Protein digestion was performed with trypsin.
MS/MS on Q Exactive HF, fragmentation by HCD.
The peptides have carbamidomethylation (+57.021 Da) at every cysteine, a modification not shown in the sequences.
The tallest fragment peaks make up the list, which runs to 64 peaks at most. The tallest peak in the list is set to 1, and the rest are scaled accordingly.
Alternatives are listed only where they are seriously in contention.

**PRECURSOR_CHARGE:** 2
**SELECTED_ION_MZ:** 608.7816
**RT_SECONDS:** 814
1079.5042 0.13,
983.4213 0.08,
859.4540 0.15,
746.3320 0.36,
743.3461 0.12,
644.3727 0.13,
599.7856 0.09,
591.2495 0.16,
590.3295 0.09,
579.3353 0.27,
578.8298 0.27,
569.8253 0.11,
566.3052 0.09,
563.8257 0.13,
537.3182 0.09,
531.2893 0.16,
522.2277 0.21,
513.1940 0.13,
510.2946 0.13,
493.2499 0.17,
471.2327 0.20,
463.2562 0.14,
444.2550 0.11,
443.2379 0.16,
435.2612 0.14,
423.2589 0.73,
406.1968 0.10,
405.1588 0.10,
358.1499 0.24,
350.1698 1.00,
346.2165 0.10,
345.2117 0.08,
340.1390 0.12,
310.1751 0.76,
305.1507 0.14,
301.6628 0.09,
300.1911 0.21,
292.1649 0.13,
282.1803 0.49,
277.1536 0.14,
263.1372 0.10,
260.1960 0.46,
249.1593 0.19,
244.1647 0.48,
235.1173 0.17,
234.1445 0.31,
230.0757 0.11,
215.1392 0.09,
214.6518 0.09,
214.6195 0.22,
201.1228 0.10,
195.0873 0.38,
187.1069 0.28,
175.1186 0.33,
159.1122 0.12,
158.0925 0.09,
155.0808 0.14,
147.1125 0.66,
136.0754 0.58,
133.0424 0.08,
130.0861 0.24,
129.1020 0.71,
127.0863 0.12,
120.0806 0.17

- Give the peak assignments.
  129.1020 → y1-H2O
130.0861 → y1-NH3
136.0754 → imm(Y)
147.1125 → y1
195.0873 → b2
234.1445 → y2
340.1390 → b3-H2O
358.1499 → b3
406.1968 → y4
443.2379 → a4
471.2327 → b4
513.1940 → int. PNEGD
746.3320 → y7
983.4213 → b9
1079.5042 → y10

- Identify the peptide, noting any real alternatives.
  HGYLPNEGDSK, confident, 99%